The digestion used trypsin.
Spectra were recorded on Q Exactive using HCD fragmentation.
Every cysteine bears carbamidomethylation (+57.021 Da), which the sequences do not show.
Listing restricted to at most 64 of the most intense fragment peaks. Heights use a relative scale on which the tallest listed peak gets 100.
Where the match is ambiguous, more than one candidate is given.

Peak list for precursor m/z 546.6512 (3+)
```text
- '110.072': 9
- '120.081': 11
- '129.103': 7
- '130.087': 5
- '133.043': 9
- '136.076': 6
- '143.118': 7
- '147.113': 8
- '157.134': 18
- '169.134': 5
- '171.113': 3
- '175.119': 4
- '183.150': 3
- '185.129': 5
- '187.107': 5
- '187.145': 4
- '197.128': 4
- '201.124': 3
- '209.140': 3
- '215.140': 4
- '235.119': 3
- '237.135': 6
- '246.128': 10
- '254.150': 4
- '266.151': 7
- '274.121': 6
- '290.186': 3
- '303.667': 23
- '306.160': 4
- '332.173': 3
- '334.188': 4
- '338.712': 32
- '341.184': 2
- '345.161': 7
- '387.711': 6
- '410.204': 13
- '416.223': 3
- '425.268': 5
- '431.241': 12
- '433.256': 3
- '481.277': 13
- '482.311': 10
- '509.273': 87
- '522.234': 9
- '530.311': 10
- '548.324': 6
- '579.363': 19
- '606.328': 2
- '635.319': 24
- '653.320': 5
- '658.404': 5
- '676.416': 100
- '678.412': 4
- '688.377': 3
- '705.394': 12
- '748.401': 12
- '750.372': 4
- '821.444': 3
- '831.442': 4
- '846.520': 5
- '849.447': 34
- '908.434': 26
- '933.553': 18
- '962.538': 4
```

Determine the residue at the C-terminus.
That is lysine (K).

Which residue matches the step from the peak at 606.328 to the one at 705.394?
Gap: 99.066 | Match: valine (V) | Residue mass: 99.068

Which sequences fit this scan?
1) PPSGAVPVSGIPPHVVK: 0.99

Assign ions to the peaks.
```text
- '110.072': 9 H immonium
- '120.081': 11 ?
- '129.103': 7 y1-H2O
- '130.087': 5 y1-NH3
- '133.043': 9 ?
- '136.076': 6 ?
- '143.118': 7 int. AV-CO
- '147.113': 8 y1
- '157.134': 18 ?
- '169.134': 5 int. VP-CO
- '171.113': 3 int. AV
- '175.119': 4 ?
- '183.150': 3 ?
- '185.129': 5 ?
- '187.107': 5 int. VS
- '187.145': 4 ?
- '197.128': 4 int. VP
- '201.124': 3 ?
- '209.140': 3 int. HV-CO
- '215.140': 4 ?
- '235.119': 3 int. PH
- '237.135': 6 int. HV
- '246.128': 10 ?
- '254.150': 4 a3
- '266.151': 7 ?
- '274.121': 6 ?
- '290.186': 3 y5²⁺
- '303.667': 23 ?
- '306.160': 4 ?
- '332.173': 3 int. PPH
- '334.188': 4 int. PHV
- '338.712': 32 y6²⁺
- '341.184': 2 int. PVSG
- '345.161': 7 ?
- '387.711': 6 ?
- '410.204': 13 b5
- '416.223': 3 ?
- '425.268': 5 ?
- '431.241': 12 int. PPHV
- '433.256': 3 int. PHVV
- '481.277': 13 a6
- '482.311': 10 y4
- '509.273': 87 b6
- '522.234': 9 ?
- '530.311': 10 int. PPHVV
- '548.324': 6 ?
- '579.363': 19 y5
- '606.328': 2 b7
- '635.319': 24 ?
- '653.320': 5 ?
- '658.404': 5 ?
- '676.416': 100 y6
- '678.412': 4 ?
- '688.377': 3 ?
- '705.394': 12 b8
- '748.401': 12 ?
- '750.372': 4 ?
- '821.444': 3 ?
- '831.442': 4 b10-H2O
- '846.520': 5 y8
- '849.447': 34 b10
- '908.434': 26 ?
- '933.553': 18 y9
- '962.538': 4 b11
```

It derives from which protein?
Ras GTPase-activating protein-binding protein 1 (RCJMB04_1j5, Q5ZMN1, Gallus gallus), residues 260 to 276; it is shared, with other genes numbering 1.